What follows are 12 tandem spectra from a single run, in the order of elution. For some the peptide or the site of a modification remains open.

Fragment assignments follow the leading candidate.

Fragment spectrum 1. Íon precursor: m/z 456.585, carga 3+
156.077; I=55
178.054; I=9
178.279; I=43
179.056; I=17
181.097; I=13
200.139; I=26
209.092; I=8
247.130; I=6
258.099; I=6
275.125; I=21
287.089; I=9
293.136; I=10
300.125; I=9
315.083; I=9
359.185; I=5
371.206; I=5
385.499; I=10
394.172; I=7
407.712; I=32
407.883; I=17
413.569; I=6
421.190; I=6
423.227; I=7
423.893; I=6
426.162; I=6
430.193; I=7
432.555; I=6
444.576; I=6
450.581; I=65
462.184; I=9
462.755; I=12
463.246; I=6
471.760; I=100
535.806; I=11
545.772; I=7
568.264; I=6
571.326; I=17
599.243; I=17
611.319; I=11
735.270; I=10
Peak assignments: {"b2-H2O": 209.092, "y6-NH3++": 371.206, "y11+++": 413.569, "p-H2O+++": 450.581, "y8-H2O++": 462.755, "y8-NH3++": 463.246, "y8++": 471.760, "y9++": 535.806, "y10++": 571.326, "b11++": 611.319}
Suggested sequence: EPAKPSPSRDRK [0.90]
Mods: none
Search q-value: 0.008
Taxon: Homo sapiens
Precursor neutral mass: 1366.733 Da

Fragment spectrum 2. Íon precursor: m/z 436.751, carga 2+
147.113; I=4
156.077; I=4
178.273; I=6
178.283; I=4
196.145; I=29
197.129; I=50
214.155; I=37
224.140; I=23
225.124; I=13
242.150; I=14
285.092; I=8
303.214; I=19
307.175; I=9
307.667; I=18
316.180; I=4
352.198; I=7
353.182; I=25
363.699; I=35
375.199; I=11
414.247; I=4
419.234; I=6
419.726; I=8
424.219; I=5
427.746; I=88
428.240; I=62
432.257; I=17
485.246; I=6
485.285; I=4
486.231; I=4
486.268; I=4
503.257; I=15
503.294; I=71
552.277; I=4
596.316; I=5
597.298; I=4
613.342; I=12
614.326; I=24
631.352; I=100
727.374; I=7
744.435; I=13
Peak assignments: {"y1": 147.113, "a2": 214.155, "b2-H2O": 224.140, "b2-NH3": 225.124, "b2": 242.150, "y2": 303.214, "y5-H2O++": 307.175, "y5-NH3++": 307.667, "y5++": 316.180, "b3-H2O": 352.198, "b3-NH3": 353.182, "b6++": 363.699, "y3-H2O": 414.247, "b4-NH3": 424.219, "p-H2O++": 427.746, "p-NH3++": 428.240, "y3": 432.257, "int QAER": 485.246, "y4-H2O": 485.285, "y4-NH3": 486.268, "y4": 503.294, "b5-H2O": 552.277, "y5-H2O": 613.342, "y5-NH3": 614.326, "y5": 631.352, "y6": 744.435}
Suggested sequence: QLQAERK [0.95]
Mods: none
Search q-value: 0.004
Precursor neutral mass: 871.487 Da

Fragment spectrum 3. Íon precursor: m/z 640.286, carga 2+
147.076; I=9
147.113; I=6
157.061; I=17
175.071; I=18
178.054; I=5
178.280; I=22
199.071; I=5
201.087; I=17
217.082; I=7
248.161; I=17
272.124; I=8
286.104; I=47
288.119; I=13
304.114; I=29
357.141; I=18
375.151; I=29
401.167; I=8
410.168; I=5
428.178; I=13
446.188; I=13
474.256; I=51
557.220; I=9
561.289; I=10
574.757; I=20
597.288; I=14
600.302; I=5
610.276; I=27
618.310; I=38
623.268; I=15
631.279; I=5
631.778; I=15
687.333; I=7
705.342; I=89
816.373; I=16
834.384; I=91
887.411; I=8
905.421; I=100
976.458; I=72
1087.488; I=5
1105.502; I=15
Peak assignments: nothing assigned
Suggested sequence: not identified
Precursor neutral mass: 1278.557 Da

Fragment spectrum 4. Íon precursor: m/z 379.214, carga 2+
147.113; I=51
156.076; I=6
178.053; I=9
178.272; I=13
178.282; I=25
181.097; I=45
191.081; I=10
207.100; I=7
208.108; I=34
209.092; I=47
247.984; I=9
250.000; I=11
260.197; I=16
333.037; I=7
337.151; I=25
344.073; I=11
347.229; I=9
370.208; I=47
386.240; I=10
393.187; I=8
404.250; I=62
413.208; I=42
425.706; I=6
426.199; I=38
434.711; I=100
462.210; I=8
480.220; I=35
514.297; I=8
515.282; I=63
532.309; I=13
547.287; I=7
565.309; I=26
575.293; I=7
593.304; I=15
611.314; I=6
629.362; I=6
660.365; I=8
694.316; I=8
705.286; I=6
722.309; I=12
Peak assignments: {"y1": 147.113, "b2-H2O": 208.108, "b2-NH3": 209.092, "y2": 260.197, "b3-NH3": 337.151, "y3": 347.229, "p-H2O++": 370.208, "y4-H2O": 386.240, "b4-H2O": 393.187, "y4": 404.250, "b5-H2O": 480.220, "y5-H2O": 514.297, "y5-NH3": 515.282, "y5": 532.309, "b6-H2O": 593.304, "b6": 611.314, "y6": 629.362}
Suggested sequence: QPQGSLK [0.98]
Mods: none
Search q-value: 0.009
Taxon: Homo sapiens
Precursor neutral mass: 756.413 Da

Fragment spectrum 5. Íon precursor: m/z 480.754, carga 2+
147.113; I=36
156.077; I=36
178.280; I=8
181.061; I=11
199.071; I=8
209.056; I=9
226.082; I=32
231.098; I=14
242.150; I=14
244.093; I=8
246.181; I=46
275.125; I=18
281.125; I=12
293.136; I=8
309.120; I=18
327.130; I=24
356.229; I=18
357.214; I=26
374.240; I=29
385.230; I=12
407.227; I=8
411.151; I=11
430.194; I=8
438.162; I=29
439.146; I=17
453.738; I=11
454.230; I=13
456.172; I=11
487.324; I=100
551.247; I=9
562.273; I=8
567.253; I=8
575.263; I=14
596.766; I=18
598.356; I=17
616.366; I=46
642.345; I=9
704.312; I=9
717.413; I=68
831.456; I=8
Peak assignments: {"y1": 147.113, "b2-H2O": 226.082, "int TE": 231.098, "int LQ": 242.150, "b2": 244.093, "y2": 246.181, "b3-H2O": 327.130, "y3-H2O": 356.229, "y3-NH3": 357.214, "y3": 374.240, "y7-H2O++": 407.227, "b4-H2O": 456.172, "y4": 487.324, "y5-H2O": 598.356, "y5": 616.366, "y6": 717.413, "y7": 831.456}
Suggested sequence: ENTELQVK [0.99]
Mods: none
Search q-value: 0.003
Taxon: Homo sapiens
Precursor neutral mass: 959.493 Da

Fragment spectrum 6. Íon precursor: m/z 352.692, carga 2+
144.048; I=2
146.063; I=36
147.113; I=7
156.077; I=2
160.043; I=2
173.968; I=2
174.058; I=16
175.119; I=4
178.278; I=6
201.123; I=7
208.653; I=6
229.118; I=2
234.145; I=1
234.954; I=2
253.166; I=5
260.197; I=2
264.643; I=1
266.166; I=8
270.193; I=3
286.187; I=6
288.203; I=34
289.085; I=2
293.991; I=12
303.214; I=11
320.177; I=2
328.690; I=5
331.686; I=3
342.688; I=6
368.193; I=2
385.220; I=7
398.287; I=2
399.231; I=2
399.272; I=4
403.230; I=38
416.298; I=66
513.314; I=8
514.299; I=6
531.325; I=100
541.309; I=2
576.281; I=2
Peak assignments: nothing assigned
Suggested sequence: not identified
Precursor neutral mass: 703.369 Da

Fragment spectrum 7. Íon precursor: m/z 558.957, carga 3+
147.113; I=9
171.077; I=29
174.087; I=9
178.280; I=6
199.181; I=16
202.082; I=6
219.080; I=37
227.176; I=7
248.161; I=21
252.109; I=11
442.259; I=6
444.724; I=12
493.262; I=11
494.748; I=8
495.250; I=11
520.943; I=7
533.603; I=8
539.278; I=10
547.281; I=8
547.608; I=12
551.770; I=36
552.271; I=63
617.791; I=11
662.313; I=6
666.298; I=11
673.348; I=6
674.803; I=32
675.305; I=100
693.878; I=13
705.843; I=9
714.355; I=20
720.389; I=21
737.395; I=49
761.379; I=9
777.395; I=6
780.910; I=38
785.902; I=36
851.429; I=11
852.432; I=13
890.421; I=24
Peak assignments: {"y1": 147.113, "a2": 174.087, "b2": 202.082, "y2": 248.161, "y7++": 442.259, "y13+++": 520.943, "y11++": 693.878, "b12-NH3++": 705.843, "b12++": 714.355, "y12++": 737.395, "y13++": 780.910}
Suggested sequence: NSSNFIERRPPETK [0.90]
Mods: none
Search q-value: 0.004
Taxon: Homo sapiens
Precursor neutral mass: 1673.849 Da

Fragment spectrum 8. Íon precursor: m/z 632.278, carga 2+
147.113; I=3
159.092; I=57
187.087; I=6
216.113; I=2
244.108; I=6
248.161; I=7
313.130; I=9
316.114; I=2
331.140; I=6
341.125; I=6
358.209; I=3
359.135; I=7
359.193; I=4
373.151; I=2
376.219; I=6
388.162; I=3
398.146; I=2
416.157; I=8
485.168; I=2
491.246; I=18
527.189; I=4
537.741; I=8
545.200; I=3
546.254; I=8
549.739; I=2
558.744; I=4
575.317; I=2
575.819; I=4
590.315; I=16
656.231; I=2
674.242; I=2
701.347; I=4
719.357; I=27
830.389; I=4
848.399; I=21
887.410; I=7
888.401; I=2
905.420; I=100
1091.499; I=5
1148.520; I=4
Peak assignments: {"y1": 147.113, "a3": 388.162, "b3-H2O": 398.146, "b3": 416.157, "b4-H2O": 527.189, "b4": 545.200, "y5": 590.315, "b5-H2O": 656.231, "b5": 674.242, "y6-H2O": 701.347, "y6": 719.357, "y7-H2O": 830.389, "y7": 848.399, "y9": 1148.520}
Suggested sequence: DYHEELENSK [0.45] / DYHELEENSK [0.30] / something else [0.25]
The peaks leave doubt about the order of one residue pair.
Precursor neutral mass: 1262.541 Da

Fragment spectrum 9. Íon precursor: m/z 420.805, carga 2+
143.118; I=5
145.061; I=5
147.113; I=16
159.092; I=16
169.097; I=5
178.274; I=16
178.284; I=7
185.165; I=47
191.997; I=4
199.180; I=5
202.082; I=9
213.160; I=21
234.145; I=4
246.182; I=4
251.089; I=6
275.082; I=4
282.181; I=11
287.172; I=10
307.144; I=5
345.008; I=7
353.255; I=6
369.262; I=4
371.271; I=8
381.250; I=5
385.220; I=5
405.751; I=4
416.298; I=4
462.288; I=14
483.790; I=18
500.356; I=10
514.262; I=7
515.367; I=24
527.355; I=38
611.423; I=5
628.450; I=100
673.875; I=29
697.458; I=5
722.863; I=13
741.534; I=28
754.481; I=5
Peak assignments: {"y1": 147.113, "a2": 185.165, "b2": 213.160, "int LVR": 369.262, "y6++": 371.271, "y3": 416.298, "y4": 515.367, "y5-NH3": 611.423, "y5": 628.450, "y6": 741.534}
Suggested sequence: VLLVRLK [0.70] / VLLVKIR [0.15]
More than one sequence is compatible with the scan.
Precursor neutral mass: 839.595 Da

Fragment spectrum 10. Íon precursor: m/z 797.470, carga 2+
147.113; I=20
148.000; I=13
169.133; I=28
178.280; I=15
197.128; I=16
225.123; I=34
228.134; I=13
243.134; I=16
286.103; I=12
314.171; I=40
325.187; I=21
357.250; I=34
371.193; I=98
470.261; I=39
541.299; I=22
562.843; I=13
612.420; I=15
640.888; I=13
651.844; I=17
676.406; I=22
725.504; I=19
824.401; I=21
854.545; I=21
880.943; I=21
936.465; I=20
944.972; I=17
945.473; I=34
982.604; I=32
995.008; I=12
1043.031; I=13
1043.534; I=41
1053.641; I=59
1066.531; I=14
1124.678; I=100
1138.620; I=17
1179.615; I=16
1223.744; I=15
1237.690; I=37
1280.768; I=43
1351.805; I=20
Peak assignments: {"y1": 147.113, "int VP-CO": 169.133, "int VP": 197.128, "b2-H2O": 225.123, "int AGV": 228.134, "b2": 243.134, "b3": 314.171, "y3": 357.250, "b4": 371.193, "b5": 470.261, "b6": 541.299, "y10++": 562.843, "y5": 612.420, "y12++": 640.888, "y13++": 676.406, "y6": 725.504, "y7": 854.545, "y8": 982.604, "y9": 1053.641, "y10": 1124.678, "b11": 1138.620, "y11": 1223.744, "b12": 1237.690, "y12": 1280.768, "y13": 1351.805}
Suggested sequence: (+42.01)-SIAGVAAQEIRVPLK [0.99]
Mods: acetylation on the N-terminus
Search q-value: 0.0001
Taxon: Homo sapiens
Precursor neutral mass: 1592.925 Da

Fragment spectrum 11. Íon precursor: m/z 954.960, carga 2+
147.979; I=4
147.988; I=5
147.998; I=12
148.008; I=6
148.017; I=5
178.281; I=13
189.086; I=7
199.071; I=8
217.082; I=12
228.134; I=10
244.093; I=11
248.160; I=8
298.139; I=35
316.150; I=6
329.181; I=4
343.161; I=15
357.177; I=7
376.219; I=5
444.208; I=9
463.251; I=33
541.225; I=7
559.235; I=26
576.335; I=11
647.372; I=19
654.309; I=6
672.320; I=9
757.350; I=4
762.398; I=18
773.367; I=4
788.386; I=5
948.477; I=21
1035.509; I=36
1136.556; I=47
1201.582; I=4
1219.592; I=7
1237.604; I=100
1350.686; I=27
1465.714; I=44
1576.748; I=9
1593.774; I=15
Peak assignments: nothing assigned
Suggested sequence: no peptide assigned
Precursor neutral mass: 1907.905 Da

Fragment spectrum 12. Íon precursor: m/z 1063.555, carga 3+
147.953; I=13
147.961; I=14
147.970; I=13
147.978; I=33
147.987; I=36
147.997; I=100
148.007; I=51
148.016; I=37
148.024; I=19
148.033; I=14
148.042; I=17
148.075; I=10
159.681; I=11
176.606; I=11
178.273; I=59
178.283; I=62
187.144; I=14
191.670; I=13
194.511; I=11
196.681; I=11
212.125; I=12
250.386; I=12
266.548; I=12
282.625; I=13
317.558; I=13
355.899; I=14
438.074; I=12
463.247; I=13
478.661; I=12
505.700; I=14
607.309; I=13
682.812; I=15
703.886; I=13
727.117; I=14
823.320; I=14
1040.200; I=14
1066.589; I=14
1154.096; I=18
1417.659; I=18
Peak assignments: nothing assigned
Suggested sequence: not identified
Precursor neutral mass: 3187.643 Da

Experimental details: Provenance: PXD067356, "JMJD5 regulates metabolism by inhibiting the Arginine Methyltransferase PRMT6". Species listed for the study: Homo sapiens and Mus musculus. The study asks how the dioxygenase JMJD5 acts on its targets and identifies arginine hydroxylation of ISY1, which then inhibits PRMT6. These runs analyse ISY1 in the presence of wild-type or catalytically dead JMJD5, in triplicate, presumably to detect the JMJD5-dependent hydroxylation. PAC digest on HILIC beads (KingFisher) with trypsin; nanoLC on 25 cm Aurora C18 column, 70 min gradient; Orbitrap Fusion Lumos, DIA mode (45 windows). Proteins were proteolysed with trypsin. Instrument: Orbitrap Fusion Lumos; fragmentation: HCD.